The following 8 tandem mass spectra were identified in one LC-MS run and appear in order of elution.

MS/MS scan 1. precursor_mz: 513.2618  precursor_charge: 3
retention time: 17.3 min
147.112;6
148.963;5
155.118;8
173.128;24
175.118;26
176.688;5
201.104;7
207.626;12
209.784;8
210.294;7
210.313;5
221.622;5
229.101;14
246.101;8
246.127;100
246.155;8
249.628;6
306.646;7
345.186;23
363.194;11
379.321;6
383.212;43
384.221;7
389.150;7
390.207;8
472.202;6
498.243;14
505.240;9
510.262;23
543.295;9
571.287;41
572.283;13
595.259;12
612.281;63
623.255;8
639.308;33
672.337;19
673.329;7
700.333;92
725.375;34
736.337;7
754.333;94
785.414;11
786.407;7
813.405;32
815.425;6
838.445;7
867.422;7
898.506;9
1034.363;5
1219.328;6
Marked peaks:
y1 +R	175.118
y2 +A	246.155
y3 +H	383.212
y4 +D	498.243
y4^2+	249.628
y5 +N	612.281
y5^2+	306.646
y6 +L	725.375
y6^2+	363.194
y7 +L	838.445
b3 +RTS	345.186
b4^2+ +P	221.622
b5 +E	571.287
b6 +E	700.333
b7 +L	813.405
y5-17	595.259
b12-18^2+	673.329
a7	785.414
Sequences that fit:
#1 RTSPEELLNDHAR 99%
Formula: C63H104N22O23
Further peaks fit a co-eluting peptide: C[Carbamidomethyl]IDEFSTR, 2+, precursor 514.23. Ions: b3 389.150, y4 510.262, y5 639.308, y6 754.333, y7 867.422

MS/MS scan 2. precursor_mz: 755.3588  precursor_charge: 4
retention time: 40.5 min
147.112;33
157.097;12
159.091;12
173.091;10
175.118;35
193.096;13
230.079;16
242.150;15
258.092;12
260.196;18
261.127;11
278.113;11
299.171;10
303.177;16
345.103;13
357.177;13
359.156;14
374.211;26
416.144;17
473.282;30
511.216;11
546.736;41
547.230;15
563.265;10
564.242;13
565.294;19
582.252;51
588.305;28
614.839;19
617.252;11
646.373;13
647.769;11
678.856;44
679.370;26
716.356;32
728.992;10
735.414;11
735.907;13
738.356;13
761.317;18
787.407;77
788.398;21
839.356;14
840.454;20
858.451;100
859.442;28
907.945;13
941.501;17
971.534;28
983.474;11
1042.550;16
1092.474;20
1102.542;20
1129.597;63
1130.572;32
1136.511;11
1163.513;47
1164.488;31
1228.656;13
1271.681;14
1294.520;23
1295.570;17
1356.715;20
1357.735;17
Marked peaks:
y1 +K	147.112
y2 +L	260.196
y6	646.373
y8 +GH	840.454
y9 +T	941.501
y10 +T	1042.550
y11^2+ +S	565.294
y12 +V	1228.656
y14 +GA	1356.715
y14^2+	678.856
b2 +VG	157.097
b4 +DS	359.156
LGA internal	242.150
GGY internal	278.113
LGAG internal	299.171
DND internal	345.103
DIGA internal	357.177
Sequences that fit:
#1 VGDSPC[Carbamidomethyl]LGAGGYADNDIGAVSTTGHGESILK 90%
Formula: C126H200N36O48S
Further peaks fit a co-eluting peptide: ADRDESSPYAAMLAAQDVAQR, 3+, precursor 755.69. Ions: y1 175.118, y2 303.177, y3 374.211, y4 473.282, y5 588.305, y7 787.407

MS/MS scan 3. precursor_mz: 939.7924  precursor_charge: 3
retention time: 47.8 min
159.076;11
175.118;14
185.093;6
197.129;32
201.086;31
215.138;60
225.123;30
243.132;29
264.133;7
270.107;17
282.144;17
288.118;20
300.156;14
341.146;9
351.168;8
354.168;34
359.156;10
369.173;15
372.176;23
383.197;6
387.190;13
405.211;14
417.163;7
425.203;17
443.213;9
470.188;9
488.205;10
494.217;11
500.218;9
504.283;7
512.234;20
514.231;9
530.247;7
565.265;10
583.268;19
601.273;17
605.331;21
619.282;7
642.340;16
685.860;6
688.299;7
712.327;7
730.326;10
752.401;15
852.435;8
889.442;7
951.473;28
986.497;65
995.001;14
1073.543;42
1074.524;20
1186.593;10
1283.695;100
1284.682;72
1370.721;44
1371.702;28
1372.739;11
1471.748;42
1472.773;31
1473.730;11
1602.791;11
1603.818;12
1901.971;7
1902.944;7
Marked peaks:
y1 +R	175.118
y3 +TE	405.211
y4 +V	504.283
y5 +T	605.331
y6 +F	752.401
y7 +H	889.442
y8 +P	986.497
y9 +S	1073.543
y11 +PI	1283.695
y11^2+	642.340
y12 +S	1370.721
y12^2+	685.860
y13 +T	1471.748
y14 +M	1602.791
y15^2+ +T	852.435
y17 +PT	1901.971
y17^2+	951.473
y18^2+ +S	995.001
b2 +EI	243.132
b3 +E	372.176
b4 +A	443.213
b5 +S	530.247
b6 +A	601.273
b7 +E	730.326
b2-18	225.123
b3-18	354.168
b4-18	425.203
b5-18	512.234
b6-18	583.268
b7-18	712.327
a2	215.138
AS internal	159.076
SP internal	185.093
EA internal	201.086
EAS-18 internal	270.107
AEV-18 internal	282.144
EAS internal	288.118
AEV internal	300.156
EASA internal	359.156
SAEV internal	387.190
Sequences that fit:
#1 EIEASAEVSPTTMTSPISPHFTVTER 99%
Formula: C121H193N31O44S

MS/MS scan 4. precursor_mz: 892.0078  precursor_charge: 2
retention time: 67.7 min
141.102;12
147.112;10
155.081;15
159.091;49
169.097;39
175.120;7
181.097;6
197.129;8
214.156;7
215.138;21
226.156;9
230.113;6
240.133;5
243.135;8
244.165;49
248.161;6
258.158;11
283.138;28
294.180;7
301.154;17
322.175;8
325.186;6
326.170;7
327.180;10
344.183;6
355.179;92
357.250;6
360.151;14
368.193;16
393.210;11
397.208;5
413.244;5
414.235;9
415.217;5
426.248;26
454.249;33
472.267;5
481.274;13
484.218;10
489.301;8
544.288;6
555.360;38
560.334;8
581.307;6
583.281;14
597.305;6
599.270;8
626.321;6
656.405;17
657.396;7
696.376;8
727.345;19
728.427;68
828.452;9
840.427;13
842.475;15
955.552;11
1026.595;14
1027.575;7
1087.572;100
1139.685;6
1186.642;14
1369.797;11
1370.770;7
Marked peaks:
y1 +K	147.112
y2 +P	244.165
y3 +L	357.250
y5 +PT	555.360
y6 +T	656.405
y7 +W	842.475
y8 +L	955.552
y9 +A	1026.595
y10 +L	1139.685
y12 +TE	1369.797
b3 +ATQ	301.154
b4 +I	414.235
b8	828.452
y2-18	226.156
b2-18	155.081
b3-18	283.138
b4-17	397.208
b6-18	626.321
ITE-18 internal	326.170
ITE internal	344.183
TELA internal	415.217
imm. W	159.091
Sequences that fit:
#1 ATQITELALWTPTLPK 99%
Formula: C83H135N19O24
Further peaks fit a co-eluting peptide: EIPAWVPFDPAAQITK, 2+, precursor 891.97. Ions: b2 243.135, y2 248.161, y4 489.301, b5 597.305, b6 696.376, y7 728.427, y11 1186.642

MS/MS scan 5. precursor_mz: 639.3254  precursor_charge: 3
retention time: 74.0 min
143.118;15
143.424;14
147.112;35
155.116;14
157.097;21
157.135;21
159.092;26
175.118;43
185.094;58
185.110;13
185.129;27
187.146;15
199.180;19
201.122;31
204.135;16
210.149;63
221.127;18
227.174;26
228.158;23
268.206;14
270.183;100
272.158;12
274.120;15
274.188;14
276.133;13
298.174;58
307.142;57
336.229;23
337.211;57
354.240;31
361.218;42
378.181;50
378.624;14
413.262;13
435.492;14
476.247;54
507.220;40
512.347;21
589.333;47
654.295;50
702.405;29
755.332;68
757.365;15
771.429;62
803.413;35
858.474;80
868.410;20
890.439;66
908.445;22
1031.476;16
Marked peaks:
y1 +K	147.112
y2 +C[Carbamidomethyl]	307.142
y3 +A	378.181
y4 +E	507.220
y5 +F	654.295
y6 +T	755.332
y7 +L	868.410
y8 +Y	1031.476
b2 +VG	157.097
b3 +L	270.183
imm. W	159.092
Sequences that fit:
#1 VGLISWAGTYLTFEAC[Carbamidomethyl]K 99%
Formula: C89H134N20O25S

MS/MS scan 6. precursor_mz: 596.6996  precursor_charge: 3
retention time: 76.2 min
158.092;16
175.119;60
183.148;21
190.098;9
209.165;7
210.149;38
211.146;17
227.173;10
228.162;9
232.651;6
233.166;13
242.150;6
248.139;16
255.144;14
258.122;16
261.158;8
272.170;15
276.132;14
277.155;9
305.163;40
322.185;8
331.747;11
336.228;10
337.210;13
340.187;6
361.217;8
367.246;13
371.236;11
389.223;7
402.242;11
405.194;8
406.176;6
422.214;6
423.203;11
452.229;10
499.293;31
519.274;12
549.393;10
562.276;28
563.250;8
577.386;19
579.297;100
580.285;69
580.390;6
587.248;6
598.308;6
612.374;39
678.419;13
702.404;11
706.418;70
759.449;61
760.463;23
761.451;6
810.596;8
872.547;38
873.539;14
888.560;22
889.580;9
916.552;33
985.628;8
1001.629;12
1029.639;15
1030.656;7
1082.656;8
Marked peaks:
y1 +R	175.119
y2 +P	272.170
y3 +V	371.236
y4 +Q	499.293
y5 +L	612.374
y6 +F	759.449
y7 +L	872.547
y8 +L	985.628
y9 +P	1082.656
b3 +RPL	367.246
b4^2+ +P	232.651
b5 +L	577.386
b6 +E	706.418
b7^2+ +P	402.242
b8 +L	916.552
b9 +L	1029.639
y1-17	158.092
y2-17	255.144
a8	888.560
PLE internal	340.187
Sequences that fit:
#1 RPLPLEPLLFLQVPR 99%
Formula: C86H142N22O19

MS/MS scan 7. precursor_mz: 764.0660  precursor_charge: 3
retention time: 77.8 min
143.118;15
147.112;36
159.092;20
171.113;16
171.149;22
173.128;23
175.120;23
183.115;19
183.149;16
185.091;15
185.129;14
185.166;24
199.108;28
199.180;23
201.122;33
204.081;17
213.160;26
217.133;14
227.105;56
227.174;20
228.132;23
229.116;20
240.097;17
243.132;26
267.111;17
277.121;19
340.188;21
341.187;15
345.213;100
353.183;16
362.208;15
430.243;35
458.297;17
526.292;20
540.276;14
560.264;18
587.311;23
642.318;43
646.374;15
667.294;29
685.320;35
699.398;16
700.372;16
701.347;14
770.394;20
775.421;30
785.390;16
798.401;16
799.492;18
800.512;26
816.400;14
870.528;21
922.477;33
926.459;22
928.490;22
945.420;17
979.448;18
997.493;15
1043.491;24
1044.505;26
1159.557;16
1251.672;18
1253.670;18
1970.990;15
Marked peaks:
y1 +K	147.112
y3 +PT	345.213
y4 +L	458.297
y6 +ST	646.374
y7 +E	775.421
y8 +F	922.477
b6	685.320
b7 +L	798.401
b9 +GA	926.459
b2-18	240.097
b3-18	353.183
Sequences that fit:
#1 EQLENALGAISLEFESTLPTK 90%
Formula: C101H164N24O36

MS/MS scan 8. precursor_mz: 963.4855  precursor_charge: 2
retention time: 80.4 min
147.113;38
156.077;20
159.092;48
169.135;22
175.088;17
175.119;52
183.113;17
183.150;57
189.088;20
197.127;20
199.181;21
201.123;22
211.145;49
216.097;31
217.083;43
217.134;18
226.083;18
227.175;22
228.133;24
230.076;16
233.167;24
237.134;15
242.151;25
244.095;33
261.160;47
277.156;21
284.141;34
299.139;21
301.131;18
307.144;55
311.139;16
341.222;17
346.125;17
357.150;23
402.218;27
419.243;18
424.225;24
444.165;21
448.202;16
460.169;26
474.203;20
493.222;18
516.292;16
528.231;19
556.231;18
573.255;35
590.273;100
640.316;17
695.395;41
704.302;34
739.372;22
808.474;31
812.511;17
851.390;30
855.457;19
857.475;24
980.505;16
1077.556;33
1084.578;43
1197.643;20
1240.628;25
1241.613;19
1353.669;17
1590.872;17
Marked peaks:
y1 +K	147.113
y2 +C[Carbamidomethyl]	307.144
y3 +W	493.222
y4 +P	590.273
y6 +FN	851.390
y8 +LL	1077.556
y9 +Y	1240.628
b2 +SE	217.083
b3 +E	346.125
b4 +N	460.169
b5 +I	573.255
b5-17	556.231
a2	189.088
NIL internal	341.222
imm. W	159.092
Sequences that fit:
#1 SEENILYLLFNPWC[Carbamidomethyl]K 90%
Formula: C90H132N20O25S

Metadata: The sample material stems from Homo sapiens. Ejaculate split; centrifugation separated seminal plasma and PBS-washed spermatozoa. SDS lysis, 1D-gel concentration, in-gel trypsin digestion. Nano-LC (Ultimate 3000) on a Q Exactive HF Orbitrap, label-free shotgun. Experimental condition: material: spermatozoa; clinical group: healthy normozoospermic fertile. The protease used was trypsin. MS used: Q Exactive HF.